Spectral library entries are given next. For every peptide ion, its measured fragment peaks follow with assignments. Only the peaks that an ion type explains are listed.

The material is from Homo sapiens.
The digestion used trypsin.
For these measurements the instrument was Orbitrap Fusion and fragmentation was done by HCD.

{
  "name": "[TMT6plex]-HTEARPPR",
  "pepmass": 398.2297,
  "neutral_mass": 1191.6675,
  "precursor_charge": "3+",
  "mzs": [110.071,112.087,175.119,184.118,185.116,225.637,230.170,255.144,272.172,298.685,339.234,351.214,352.197,367.229,369.224,412.732,413.731,450.267,468.277,508.299,569.327,579.340,597.319,708.382,809.428,826.450],
  "intensities": [18.7,9.6,37.1,14.7,10.2,9.0,27.1,7.7,7.7,100.0,12.5,7.4,13.5,32.8,59.8,7.7,9.7,8.3,14.5,8.5,9.9,24.8,33.1,11.3,14.6,10.1],
  "ann": ["imm. H","imm. R-NH3","y1+","b1++","y3++","b2-H2O++","tag ion","y2-NH3+","y2+","y5++","a1+","y3-H2O+","y3-NH3+","b1+","y3+","b5++","y7++","b2-H2O+","b2+","y4-NH3+","a3+","y5-NH3+","b3+","y6-NH3+","y7-NH3+","y7+"]
}
Confidence: 99%

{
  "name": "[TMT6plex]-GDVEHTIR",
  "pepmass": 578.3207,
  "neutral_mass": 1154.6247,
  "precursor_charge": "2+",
  "mzs": [110.071,175.119,230.170,288.203,384.196,402.218,425.716,434.722,526.310,569.315,569.810,630.329,754.421,767.390,840.440,850.423,868.435,981.515],
  "intensities": [46.4,100.0,41.3,12.2,28.5,36.6,30.9,47.1,47.0,45.7,79.5,65.7,45.9,20.5,11.8,11.4,50.0,23.0],
  "ann": ["imm. H","y1+","tag ion","y2+","b5++","b2+","b6-H2O++","b6++","y4+","precursor-H2O++","precursor-NH3++","b4+","y6+","b5+","a6+","b6-H2O+","b6+","b7+"]
}
Confidence: 98%